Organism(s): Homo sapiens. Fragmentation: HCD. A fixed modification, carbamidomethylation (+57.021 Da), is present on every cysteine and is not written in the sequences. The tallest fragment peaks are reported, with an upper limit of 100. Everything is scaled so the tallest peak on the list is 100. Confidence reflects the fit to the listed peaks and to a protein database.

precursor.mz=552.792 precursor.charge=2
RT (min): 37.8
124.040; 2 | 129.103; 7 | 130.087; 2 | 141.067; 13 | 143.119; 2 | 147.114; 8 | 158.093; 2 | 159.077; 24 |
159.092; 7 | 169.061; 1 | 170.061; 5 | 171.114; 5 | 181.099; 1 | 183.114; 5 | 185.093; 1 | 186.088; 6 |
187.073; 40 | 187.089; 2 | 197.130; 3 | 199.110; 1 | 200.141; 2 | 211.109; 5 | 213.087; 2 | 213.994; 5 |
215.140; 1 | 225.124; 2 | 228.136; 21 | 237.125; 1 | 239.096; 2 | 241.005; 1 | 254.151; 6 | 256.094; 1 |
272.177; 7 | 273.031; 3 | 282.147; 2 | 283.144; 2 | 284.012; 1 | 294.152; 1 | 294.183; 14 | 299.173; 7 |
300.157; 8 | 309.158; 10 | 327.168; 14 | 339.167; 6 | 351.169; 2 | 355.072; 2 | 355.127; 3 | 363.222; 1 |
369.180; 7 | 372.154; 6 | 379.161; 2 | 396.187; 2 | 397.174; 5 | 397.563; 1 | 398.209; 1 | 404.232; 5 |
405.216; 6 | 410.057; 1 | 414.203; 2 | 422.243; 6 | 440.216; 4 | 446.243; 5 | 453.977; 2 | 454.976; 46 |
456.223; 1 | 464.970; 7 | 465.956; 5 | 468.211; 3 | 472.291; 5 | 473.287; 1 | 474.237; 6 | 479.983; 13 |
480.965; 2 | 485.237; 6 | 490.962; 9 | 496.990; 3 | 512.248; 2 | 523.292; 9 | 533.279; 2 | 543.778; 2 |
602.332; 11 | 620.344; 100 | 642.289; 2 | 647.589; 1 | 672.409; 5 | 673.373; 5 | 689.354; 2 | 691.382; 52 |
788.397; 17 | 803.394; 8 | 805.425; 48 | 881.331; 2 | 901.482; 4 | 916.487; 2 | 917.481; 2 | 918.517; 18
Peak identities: y1-H2O 129.10, y1-NH3 130.09, y1 147.11, internal NA-CO 158.09, a2 159.08, b2-H2O 169.06, internal PT-CO 171.11, internal PT-H2O 181.10, internal NA 186.09, b2 187.07, internal PT 199.11, internal LN-CO 200.14, internal LN 228.14, b3-H2O 282.15, internal NAP 283.14, y2 294.18, internal LNA 299.17, b3 300.16, internal PTQ-H2O 309.16, internal PTQ 327.17, b4-H2O 396.19, b4-NH3 397.17, internal APTQ 398.21, y3-H2O 404.23, y3-NH3 405.22, b4 414.20, y3 422.24, b5-NH3 468.21, internal PTQF 474.24, b5 485.24, y4 523.29, y5-H2O 602.33, y5 620.34, y6-H2O 673.37, y6 691.38, y7-NH3 788.40, y7 805.43, y8-NH3 901.48, y8 918.52
Call: GELNAPTQFK, 0.99
PTMs: none
Backbone bonds with an ion: 8 of 9
Organism: Homo sapiens
Observed mass: 1103.569 Da
Residues whose order the peaks leave open: G1-E2